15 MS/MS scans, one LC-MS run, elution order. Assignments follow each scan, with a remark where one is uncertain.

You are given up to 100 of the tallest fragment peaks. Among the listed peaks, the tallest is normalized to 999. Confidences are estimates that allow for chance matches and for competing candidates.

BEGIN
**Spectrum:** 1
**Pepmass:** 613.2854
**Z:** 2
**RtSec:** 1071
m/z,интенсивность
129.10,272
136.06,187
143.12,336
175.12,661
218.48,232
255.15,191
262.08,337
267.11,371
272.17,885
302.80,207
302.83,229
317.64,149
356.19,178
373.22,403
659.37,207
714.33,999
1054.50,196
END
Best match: NM[Oxidation]LHPSEEPR (0.70)
Peaks accounted for: 175.12 [y1], 255.15 [y2-NH3], 262.08 [b2], 272.17 [y2], 714.33 [y6]

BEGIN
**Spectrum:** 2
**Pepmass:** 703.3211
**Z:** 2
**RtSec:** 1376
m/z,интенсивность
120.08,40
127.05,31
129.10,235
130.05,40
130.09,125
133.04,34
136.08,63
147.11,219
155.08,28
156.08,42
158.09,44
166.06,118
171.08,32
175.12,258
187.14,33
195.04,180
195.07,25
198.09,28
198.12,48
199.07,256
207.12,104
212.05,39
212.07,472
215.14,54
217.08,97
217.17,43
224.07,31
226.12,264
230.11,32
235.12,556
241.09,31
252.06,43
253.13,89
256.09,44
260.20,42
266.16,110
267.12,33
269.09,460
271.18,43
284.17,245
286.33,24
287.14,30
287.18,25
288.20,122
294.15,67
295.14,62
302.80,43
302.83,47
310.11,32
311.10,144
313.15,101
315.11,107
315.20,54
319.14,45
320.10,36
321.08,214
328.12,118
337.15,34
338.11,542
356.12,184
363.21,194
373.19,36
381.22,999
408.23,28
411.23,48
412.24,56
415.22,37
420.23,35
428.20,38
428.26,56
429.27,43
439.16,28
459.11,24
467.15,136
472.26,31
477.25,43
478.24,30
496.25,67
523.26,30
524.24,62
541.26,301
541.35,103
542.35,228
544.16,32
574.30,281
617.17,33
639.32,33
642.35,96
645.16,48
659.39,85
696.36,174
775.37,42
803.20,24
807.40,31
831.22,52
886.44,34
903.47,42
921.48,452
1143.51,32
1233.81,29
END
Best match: N[Ammonia-loss]NGSEPQSLDPHK (0.35); NN[Ammonia-loss]GSEPQSLDPHK (0.35)
The site of the modification is ambiguous.
Peaks accounted for for the first candidate: 129.10 [y1-H2O], 130.09 [y1-NH3], 147.11 [y1], 195.04 [b2-NH3], 198.12 [PQ-CO internal], 199.07 [SE-H2O internal], 207.12 [PH-CO internal], 212.07 [b2], 217.08 [SE internal], 226.12 [PQ internal], 235.12 [PH internal], 241.09 [a3], 252.06 [b3-NH3], 266.16 [y2-H2O], 269.09 [b3], 284.17 [y2], 295.14 [PQS-H2O internal], 313.15 [PQS internal], 328.12 [a4], 338.11 [b4-H2O], 356.12 [b4], 363.21 [y3-H2O], 381.22 [y3], 467.15 [b5-H2O], 478.24 [y4-H2O], 496.25 [y4], 541.26 [PQSLD internal], 696.36 [y6], 807.40 [y7-NH3], 903.47 [y8-H2O], 921.48 [y8]

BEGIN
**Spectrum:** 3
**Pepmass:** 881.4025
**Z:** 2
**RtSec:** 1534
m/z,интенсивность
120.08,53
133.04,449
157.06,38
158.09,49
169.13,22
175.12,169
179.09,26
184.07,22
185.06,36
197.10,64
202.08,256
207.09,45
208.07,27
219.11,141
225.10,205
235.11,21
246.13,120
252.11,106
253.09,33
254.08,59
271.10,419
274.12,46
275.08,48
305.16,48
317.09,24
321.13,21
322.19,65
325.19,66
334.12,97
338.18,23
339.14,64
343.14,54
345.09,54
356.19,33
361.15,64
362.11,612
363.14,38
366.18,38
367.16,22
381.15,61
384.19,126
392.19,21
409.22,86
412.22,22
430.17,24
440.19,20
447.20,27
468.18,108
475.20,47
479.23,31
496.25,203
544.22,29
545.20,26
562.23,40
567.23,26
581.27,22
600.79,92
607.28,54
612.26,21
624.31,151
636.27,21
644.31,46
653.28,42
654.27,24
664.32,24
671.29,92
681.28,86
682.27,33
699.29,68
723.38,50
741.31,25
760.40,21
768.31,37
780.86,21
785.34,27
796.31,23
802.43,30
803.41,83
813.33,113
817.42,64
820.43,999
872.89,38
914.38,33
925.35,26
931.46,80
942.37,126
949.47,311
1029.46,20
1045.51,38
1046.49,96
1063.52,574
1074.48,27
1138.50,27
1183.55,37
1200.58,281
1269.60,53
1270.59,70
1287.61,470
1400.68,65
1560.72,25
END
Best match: SNC[Carbamidomethyl]ISHNEPVQSSFR (0.99)
Peaks accounted for: 120.08 [immonium F], 133.04 [immonium C(cam)], 158.09 [y1-NH3], 175.12 [y1], 184.07 [b2-H2O], 185.06 [b2-NH3], 197.10 [SH-CO internal], 202.08 [b2], 207.09 [SH-H2O internal], 225.10 [SH internal], 235.11 [SF internal], 246.13 [C[Carbamidomethyl]I-CO internal], 252.11 [HN internal], 274.12 [C[Carbamidomethyl]I internal], 275.08 [NC[Carbamidomethyl] internal], 305.16 [y2-NH3], 321.13 [SHN-H2O internal], 322.19 [y2], 325.19 [PVQ internal], 334.12 [a3], 338.18 [ISH internal], 339.14 [SHN internal], 343.14 [C[Carbamidomethyl]IS-H2O internal], 345.09 [b3-NH3], 361.15 [C[Carbamidomethyl]IS internal], 362.11 [b3], 363.14 [HNE-H2O internal], 381.15 [HNE internal], 392.19 [y3-NH3], 409.22 [y3], 412.22 [PVQS internal], 447.20 [a4], 468.18 [SHNE internal], 475.20 [b4], 479.23 [y4-NH3], 496.25 [y4], 544.22 [b5-H2O], 545.20 [b5-NH3], 562.23 [b5], 600.79 [y10^2], 607.28 [y5-NH3], 624.31 [y5], 644.31 [y11^2], 671.29 [a6], 681.28 [b6-H2O], 682.27 [b6-NH3], 699.29 [b6], 723.38 [y6], 780.86 [y13^2], 785.34 [b14-H2O^2], 796.31 [b7-NH3], 802.43 [y7-H2O], 803.41 [y7-NH3], 813.33 [b7], 820.43 [y7], 872.89 [p-NH3^2], 914.38 [a8], 925.35 [b8-NH3], 931.46 [y8-H2O], 942.37 [b8], 949.47 [y8], 1045.51 [y9-H2O], 1046.49 [y9-NH3], 1063.52 [y9], 1138.50 [b10], 1183.55 [y10-NH3], 1200.58 [y10], 1269.60 [y11-H2O], 1270.59 [y11-NH3], 1287.61 [y11], 1400.68 [y12], 1560.72 [y13]

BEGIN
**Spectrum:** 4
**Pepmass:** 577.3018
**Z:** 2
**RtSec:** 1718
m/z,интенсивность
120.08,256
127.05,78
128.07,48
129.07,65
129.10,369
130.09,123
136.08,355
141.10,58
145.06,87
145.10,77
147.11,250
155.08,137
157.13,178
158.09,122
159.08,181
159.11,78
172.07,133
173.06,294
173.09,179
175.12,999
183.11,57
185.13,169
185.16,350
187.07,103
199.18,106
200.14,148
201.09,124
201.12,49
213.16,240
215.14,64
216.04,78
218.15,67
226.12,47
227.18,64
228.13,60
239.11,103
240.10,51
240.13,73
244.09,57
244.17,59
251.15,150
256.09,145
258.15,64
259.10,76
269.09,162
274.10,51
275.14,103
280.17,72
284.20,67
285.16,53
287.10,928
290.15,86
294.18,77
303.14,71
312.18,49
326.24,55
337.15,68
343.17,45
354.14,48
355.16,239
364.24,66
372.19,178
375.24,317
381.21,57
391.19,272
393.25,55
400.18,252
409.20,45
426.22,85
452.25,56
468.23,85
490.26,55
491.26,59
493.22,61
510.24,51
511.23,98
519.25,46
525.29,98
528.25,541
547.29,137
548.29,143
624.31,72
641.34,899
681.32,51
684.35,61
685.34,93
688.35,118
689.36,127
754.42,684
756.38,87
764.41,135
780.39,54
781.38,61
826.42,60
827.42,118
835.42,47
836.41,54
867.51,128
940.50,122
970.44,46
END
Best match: N[Deamidated]GNIILHTDR (0.85); NGN[Deamidated]IILHTDR (0.10)
The site of the modification is ambiguous.
Peaks accounted for for the first candidate: 145.06 [a2], 158.09 [y1-NH3], 173.06 [b2], 175.12 [y1], 259.10 [a3], 269.09 [b3-H2O], 285.16 [GNI internal], 287.10 [b3], 290.15 [y2], 364.24 [ILH internal], 372.19 [a4], 391.19 [y3], 400.18 [b4], 510.24 [y4-H2O], 511.23 [y4-NH3], 528.25 [y4], 624.31 [y5-NH3], 641.34 [y5], 754.42 [y6], 867.51 [y7]

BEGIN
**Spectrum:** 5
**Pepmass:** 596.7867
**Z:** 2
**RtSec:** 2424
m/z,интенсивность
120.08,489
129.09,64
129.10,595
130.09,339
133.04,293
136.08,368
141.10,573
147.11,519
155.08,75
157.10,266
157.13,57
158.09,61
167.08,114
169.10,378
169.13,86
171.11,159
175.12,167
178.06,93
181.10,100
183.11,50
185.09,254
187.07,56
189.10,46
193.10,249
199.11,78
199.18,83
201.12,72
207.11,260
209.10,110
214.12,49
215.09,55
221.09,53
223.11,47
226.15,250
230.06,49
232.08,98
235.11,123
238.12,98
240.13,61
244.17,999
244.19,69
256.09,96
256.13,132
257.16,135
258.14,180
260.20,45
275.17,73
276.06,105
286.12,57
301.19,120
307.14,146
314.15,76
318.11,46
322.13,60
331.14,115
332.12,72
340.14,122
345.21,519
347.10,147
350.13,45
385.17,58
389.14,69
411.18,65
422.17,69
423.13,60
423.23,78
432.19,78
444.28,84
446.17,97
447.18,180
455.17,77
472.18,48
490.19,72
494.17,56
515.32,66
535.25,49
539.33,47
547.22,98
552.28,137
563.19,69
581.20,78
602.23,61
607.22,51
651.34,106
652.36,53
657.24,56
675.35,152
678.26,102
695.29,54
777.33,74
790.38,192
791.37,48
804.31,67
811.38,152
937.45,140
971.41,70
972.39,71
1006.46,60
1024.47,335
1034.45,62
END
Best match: APSFDC[Carbamidomethyl]AVTPK (0.99)
Peaks accounted for: 120.08 [immonium F], 129.10 [y1-H2O], 130.09 [y1-NH3], 133.04 [immonium C(cam)], 141.10 [a2], 147.11 [y1], 169.10 [b2], 226.15 [y2-H2O], 238.12 [b3-H2O], 244.17 [y2], 256.13 [b3], 331.14 [C[Carbamidomethyl]AV internal], 332.12 [SFD-H2O internal], 345.21 [y3], 347.10 [DC[Carbamidomethyl]A internal], 350.13 [SFD internal], 423.13 [FDC[Carbamidomethyl] internal], 432.19 [C[Carbamidomethyl]AVT internal], 444.28 [y4], 446.17 [DC[Carbamidomethyl]AV internal], 447.18 [PSFD internal], 494.17 [FDC[Carbamidomethyl]A internal], 515.32 [y5], 607.22 [PSFDC[Carbamidomethyl] internal], 675.35 [y6], 678.26 [b6], 790.38 [y7], 937.45 [y8], 1006.46 [y9-H2O], 1024.47 [y9]

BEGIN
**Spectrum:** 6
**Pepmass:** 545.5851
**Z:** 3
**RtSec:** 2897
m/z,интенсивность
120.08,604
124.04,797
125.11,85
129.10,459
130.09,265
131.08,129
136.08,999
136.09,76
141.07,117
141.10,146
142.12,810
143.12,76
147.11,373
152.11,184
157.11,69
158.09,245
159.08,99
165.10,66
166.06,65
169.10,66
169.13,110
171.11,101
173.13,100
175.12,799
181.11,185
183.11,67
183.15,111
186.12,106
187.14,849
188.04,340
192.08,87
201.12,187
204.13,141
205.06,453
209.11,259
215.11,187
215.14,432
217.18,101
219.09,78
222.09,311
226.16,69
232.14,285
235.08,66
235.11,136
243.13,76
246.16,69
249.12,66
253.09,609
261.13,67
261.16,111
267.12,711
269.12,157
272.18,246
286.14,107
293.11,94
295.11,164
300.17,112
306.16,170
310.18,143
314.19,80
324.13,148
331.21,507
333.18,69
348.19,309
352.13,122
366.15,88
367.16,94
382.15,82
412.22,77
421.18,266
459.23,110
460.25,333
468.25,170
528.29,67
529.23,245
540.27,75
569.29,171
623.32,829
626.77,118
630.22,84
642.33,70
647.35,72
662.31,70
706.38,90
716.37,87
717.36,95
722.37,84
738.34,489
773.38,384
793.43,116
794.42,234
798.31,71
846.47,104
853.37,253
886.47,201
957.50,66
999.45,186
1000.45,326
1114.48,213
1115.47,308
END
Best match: ITPAHDFN[Deamidated]DYEVGR (0.99)
Peaks accounted for: 120.08 [immonium F], 136.08 [immonium Y], 157.11 [y1-H2O], 158.09 [y1-NH3], 175.12 [y1], 187.14 [a2], 215.11 [y2-NH3], 215.14 [b2], 232.14 [y2], 286.14 [EVG internal], 306.16 [PAH internal], 314.19 [y3-NH3], 324.13 [AHD internal], 331.21 [y3], 421.18 [PAHD internal], 460.25 [y4], 623.32 [y5], 626.77 [y10^2], 738.34 [y6], 853.37 [y7], 1000.45 [y8], 1115.47 [y9]

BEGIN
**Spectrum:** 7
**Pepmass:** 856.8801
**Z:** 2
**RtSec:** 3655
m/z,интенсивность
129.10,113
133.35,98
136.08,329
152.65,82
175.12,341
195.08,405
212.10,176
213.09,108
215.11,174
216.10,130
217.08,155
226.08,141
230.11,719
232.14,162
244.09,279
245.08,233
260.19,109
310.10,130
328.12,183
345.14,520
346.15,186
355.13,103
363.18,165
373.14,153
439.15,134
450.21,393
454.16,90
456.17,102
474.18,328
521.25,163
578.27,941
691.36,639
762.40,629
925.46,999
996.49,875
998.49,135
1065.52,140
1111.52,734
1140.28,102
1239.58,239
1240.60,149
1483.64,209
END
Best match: TQDEQN[Deamidated]AYALGASMGR (0.99)
Peaks accounted for: 136.08 [immonium Y], 175.12 [y1], 212.10 [b2-H2O], 213.09 [b2-NH3], 215.11 [y2-NH3], 216.10 [GAS internal], 217.08 [DE-CO internal], 230.11 [b2], 232.14 [y2], 244.09 [QD internal], 245.08 [DE internal], 328.12 [b3-NH3], 345.14 [b3], 346.15 [y3-NH3], 355.13 [QDE-H2O internal], 363.18 [y3], 373.14 [QDE internal], 450.21 [y4], 456.17 [b4-H2O], 474.18 [b4], 521.25 [y5], 578.27 [y6], 691.36 [y7], 762.40 [y8], 925.46 [y9], 996.49 [y10], 1111.52 [y11], 1239.58 [y12], 1483.64 [y14]

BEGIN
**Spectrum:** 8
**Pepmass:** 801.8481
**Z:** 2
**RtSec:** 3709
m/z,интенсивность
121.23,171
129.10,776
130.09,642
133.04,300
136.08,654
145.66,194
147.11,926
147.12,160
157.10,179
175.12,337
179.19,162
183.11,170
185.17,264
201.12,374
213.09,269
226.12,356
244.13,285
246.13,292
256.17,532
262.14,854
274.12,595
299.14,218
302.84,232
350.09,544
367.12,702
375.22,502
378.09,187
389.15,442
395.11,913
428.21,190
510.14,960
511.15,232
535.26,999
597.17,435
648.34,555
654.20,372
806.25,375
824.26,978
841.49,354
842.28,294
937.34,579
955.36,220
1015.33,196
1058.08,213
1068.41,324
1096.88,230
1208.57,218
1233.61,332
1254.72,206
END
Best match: C[Carbamidomethyl]N[Ammonia-loss]HDSGSTIIC[Carbamidomethyl]LDK (0.75)
Peaks accounted for: 129.10 [y1-H2O], 130.09 [y1-NH3], 133.04 [a1], 147.11 [y1], 244.13 [y2-H2O], 246.13 [IC[Carbamidomethyl]-CO internal], 262.14 [y2], 274.12 [IC[Carbamidomethyl] internal], 367.12 [a3], 375.22 [y3], 378.09 [b3-NH3], 389.15 [C[Carbamidomethyl]LD internal], 395.11 [b3], 510.14 [b4], 535.26 [y4], 597.17 [b5], 648.34 [y5], 654.20 [b6], 824.26 [b8-H2O], 842.28 [b8], 937.34 [b9-H2O], 955.36 [b9], 1208.57 [y11]

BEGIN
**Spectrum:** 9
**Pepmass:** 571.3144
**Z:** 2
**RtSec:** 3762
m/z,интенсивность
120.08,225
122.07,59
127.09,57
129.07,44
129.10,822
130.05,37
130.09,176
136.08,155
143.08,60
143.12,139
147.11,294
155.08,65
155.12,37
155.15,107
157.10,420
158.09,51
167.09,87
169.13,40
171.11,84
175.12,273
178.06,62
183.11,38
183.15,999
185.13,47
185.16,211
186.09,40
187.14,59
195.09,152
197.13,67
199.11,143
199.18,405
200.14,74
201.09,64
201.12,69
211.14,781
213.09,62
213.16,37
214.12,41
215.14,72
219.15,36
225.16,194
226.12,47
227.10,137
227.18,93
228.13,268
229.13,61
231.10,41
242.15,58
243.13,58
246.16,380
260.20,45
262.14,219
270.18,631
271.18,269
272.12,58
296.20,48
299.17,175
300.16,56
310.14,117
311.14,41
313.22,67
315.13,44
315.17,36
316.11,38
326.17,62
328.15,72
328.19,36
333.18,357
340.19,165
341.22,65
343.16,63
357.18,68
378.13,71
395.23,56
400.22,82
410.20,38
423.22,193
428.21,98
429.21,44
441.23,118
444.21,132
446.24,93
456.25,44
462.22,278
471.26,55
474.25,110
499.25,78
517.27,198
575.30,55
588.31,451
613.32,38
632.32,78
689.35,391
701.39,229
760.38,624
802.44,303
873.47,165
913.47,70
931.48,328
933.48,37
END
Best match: [Delta:H(2)C(2)]-LAETLAAAEAR (0.85)
Peaks accounted for: 158.09 [y1-NH3], 175.12 [y1], 183.15 [a2], 211.14 [b2], 214.12 [AAA internal], 229.13 [y2-NH3], 246.16 [y2], 272.12 [AAE internal], 340.19 [b3], 343.16 [AAAE internal], 423.22 [b4-H2O], 429.21 [y4-NH3], 441.23 [b4], 446.24 [y4], 517.27 [y5], 588.31 [y6], 701.39 [y7], 802.44 [y8], 913.47 [y9-H2O], 931.48 [y9]

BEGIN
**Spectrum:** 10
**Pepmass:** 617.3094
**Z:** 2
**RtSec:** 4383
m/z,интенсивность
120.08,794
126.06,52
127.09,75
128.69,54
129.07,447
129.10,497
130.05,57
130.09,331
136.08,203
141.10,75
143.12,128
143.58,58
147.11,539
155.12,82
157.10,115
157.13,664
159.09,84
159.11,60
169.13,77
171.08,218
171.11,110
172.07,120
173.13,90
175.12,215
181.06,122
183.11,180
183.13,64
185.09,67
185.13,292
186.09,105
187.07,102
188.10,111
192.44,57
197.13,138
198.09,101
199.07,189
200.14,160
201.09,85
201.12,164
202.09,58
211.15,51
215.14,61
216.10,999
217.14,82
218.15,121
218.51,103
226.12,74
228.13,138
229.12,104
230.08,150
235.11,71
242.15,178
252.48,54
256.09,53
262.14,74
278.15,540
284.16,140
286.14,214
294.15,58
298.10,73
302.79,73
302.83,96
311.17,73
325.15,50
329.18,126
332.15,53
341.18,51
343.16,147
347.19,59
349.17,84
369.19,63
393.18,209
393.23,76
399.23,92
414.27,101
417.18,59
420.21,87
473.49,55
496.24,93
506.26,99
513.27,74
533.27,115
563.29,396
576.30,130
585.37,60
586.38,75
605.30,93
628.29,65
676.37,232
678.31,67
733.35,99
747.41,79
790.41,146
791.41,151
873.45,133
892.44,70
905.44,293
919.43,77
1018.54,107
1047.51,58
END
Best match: TNLN[Deamidated]NLGLDMK (0.80); TNLNN[Deamidated]LGLDMK (0.15)
The site of the modification is ambiguous.
Peaks accounted for for the first candidate: 129.10 [y1-H2O], 130.09 [y1-NH3], 147.11 [y1], 188.10 [a2], 198.09 [b2-H2O], 199.07 [b2-NH3], 216.10 [b2], 278.15 [y2], 286.14 [GLD internal], 311.17 [b3-H2O], 329.18 [b3], 343.16 [NLN[Deamidated] internal], 393.18 [y3], 399.23 [LGLD internal], 506.26 [y4], 563.29 [y5], 676.37 [y6], 790.41 [y7], 905.44 [y8]

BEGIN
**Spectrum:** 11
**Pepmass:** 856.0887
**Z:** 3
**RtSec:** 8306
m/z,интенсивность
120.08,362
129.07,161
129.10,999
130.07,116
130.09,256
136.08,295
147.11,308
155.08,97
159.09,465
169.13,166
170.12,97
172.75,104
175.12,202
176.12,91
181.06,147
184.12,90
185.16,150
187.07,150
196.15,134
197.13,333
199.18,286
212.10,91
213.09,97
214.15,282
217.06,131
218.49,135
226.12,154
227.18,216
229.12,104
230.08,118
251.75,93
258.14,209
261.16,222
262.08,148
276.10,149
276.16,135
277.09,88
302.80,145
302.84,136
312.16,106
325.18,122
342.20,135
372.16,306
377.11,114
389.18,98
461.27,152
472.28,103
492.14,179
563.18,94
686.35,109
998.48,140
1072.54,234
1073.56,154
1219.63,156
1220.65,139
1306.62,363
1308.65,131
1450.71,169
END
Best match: M[Oxidation]NDDAVIILDPVN[Deamidated]GQHIQDSLNK (0.70); M[Oxidation]NDDAVIILDPVNGQ[Deamidated]HIQDSLNK (0.05)
Peaks accounted for for the first candidate: 129.10 [y1-H2O], 130.09 [y1-NH3], 147.11 [y1], 261.16 [y2], 262.08 [b2], 377.11 [b3], 461.27 [y4], 492.14 [b4], 563.18 [b5], 686.35 [y6-H2O], 1450.71 [y13]

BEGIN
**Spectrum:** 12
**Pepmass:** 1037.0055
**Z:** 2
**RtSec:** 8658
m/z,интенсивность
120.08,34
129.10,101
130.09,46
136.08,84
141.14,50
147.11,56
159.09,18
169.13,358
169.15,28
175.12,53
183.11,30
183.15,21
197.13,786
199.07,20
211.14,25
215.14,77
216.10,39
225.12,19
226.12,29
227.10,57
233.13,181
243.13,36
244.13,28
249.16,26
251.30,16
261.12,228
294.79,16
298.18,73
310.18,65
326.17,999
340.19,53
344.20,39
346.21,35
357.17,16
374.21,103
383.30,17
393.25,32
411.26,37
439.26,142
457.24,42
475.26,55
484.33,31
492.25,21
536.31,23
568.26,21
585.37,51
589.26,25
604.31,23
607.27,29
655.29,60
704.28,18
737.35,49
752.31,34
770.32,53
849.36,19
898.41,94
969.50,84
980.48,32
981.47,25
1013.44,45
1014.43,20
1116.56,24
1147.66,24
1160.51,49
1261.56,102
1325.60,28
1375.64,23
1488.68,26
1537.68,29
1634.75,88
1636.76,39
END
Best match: [Delta:H(2)C(2)]-VAELPYITFDKDSEEYK (0.90)
Peaks accounted for: 120.08 [immonium F], 129.10 [y1-H2O], 130.09 [y1-NH3], 136.08 [immonium Y], 147.11 [y1], 169.13 [a2], 183.15 [LP-CO internal], 197.13 [b2], 211.14 [LP internal], 215.14 [IT internal], 225.12 [EL-H2O internal], 233.13 [PY-CO internal], 243.13 [EL internal], 244.13 [DK internal], 261.12 [PY internal], 298.18 [a3], 310.18 [y2], 326.17 [b3], 340.19 [ELP internal], 374.21 [LPY internal], 411.26 [a4], 439.26 [b4], 475.26 [PYIT internal], 536.31 [b5], 568.26 [y4], 655.29 [y5], 737.35 [PYITFD internal], 752.31 [y6-H2O], 770.32 [y6], 898.41 [y7], 1013.44 [y8], 1160.51 [y9], 1261.56 [y10], 1537.68 [y12], 1634.75 [y13]

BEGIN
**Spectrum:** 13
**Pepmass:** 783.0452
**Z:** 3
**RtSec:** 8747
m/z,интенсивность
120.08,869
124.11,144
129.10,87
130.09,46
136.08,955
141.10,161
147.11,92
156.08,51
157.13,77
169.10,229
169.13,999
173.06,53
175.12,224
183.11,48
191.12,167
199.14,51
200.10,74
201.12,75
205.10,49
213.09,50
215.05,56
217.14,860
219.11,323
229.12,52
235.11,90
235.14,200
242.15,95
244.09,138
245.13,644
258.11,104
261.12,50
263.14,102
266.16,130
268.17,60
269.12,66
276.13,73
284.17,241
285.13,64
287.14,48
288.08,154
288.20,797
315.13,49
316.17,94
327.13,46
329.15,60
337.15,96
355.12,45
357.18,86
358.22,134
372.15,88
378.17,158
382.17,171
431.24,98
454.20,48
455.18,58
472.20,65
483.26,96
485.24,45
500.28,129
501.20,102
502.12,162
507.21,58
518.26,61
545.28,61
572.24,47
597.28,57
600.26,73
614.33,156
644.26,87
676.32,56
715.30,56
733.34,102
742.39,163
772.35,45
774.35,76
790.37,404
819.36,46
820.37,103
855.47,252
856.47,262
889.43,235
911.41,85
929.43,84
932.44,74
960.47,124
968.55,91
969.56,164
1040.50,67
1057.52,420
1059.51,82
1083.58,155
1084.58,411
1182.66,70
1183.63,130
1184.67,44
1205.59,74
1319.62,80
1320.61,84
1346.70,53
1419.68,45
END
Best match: LMLAN[Deamidated]GAQEVDFPAVGGMNFHK (0.85)
Peaks accounted for: 120.08 [immonium F], 129.10 [y1-H2O], 130.09 [y1-NH3], 147.11 [y1], 217.14 [a2], 244.09 [AN[Deamidated]G internal], 245.13 [b2], 266.16 [y2-H2O], 268.17 [PAV internal], 284.17 [y2], 316.17 [MLA internal], 329.15 [AQE internal], 357.18 [QEV internal], 358.22 [b3], 372.15 [N[Deamidated]GAQ internal], 431.24 [y3], 472.20 [QEVD internal], 545.28 [y4], 676.32 [y5], 733.34 [y6], 790.37 [y7], 889.43 [y8], 911.41 [b9-H2O], 929.43 [b9], 960.47 [y9], 1040.50 [y10-NH3], 1057.52 [y10], 1319.62 [y12], 1320.61 [y12 13C]

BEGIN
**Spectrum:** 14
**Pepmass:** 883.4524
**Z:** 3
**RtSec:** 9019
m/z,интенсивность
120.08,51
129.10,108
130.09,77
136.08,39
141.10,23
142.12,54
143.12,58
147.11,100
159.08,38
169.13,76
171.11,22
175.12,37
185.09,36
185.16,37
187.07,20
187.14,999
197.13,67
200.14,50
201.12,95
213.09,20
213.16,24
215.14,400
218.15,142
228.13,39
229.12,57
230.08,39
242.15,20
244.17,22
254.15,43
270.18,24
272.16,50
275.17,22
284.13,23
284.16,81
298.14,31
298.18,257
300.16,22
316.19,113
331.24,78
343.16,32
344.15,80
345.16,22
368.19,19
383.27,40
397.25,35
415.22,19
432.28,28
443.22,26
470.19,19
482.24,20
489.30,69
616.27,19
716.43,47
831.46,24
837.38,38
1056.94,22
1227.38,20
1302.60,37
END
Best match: TLTISDN[Deamidated]GIGMTRDEVIDNLGTIAK (0.90)
Peaks accounted for: 129.10 [y1-H2O], 130.09 [y1-NH3], 143.12 [GI-CO internal], 147.11 [y1], 159.08 [GT internal], 171.11 [GI internal], 185.16 [VI-CO internal], 187.14 [a2], 197.13 [b2-H2O], 200.14 [y2-H2O], 201.12 [y2-NH3], 213.16 [VI internal], 215.14 [b2], 218.15 [y2], 228.13 [NL internal], 229.12 [EV internal], 230.08 [DN internal], 254.15 [LGT-H2O internal], 272.16 [LGT internal], 298.18 [b3-H2O], 316.19 [b3], 331.24 [y3], 343.16 [IDN internal], 344.15 [DEV internal], 432.28 [y4], 489.30 [y5], 716.43 [y7], 831.46 [y8]

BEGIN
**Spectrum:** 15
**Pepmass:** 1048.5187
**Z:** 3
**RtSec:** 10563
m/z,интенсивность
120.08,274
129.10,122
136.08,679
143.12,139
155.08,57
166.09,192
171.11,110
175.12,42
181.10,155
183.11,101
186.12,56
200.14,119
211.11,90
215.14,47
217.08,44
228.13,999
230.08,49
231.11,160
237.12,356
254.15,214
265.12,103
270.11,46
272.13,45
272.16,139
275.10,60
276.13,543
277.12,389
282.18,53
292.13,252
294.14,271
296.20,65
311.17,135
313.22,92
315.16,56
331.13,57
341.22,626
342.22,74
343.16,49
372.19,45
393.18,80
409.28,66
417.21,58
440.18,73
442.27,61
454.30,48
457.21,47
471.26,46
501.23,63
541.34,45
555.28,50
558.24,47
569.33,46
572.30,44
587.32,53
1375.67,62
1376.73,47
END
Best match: INLLDEDDFTKAN[Deamidated]GVATDNVVGLGLTYQF (0.65); INLLDEDDFTKANGVATDN[Deamidated]VVGLGLTYQF (0.20)
Peaks accounted for for the first candidate: 120.08 [immonium F], 136.08 [immonium Y], 143.12 [VA-CO internal], 166.09 [y1], 171.11 [VA internal], 200.14 [a2], 211.11 [b2-NH3], 215.14 [LT internal], 217.08 [TD internal], 228.13 [b2], 230.08 [DN internal], 237.12 [TY-CO internal], 254.15 [VAT-H2O internal], 265.12 [TY internal], 272.16 [VAT internal], 276.13 [y2-H2O], 277.12 [y2-NH3], 292.13 [YQ internal], 294.14 [y2], 313.22 [a3], 315.16 [KAN[Deamidated] internal], 331.13 [TDN internal], 341.22 [b3], 343.16 [AN[Deamidated]GV internal], 372.19 [KAN[Deamidated]G internal], 393.18 [TYQ internal], 440.18 [y3-NH3], 454.30 [b4], 457.21 [y3], 541.34 [a5], 569.33 [b5], 1375.67 [b12]

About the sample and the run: The study's record names Candida albicans and Proteus mirabilis HI4320. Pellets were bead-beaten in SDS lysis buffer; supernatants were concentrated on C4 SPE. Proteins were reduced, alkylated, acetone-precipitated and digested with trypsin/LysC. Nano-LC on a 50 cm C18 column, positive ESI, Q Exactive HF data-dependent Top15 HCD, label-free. Conditions of this sample: strain: HI4320; medium: KBM cell culture medium; treatment: none (unconditioned medium); time: 5 h. Proteolysis was carried out with trypsin. MS/MS acquired on Q Exactive HF.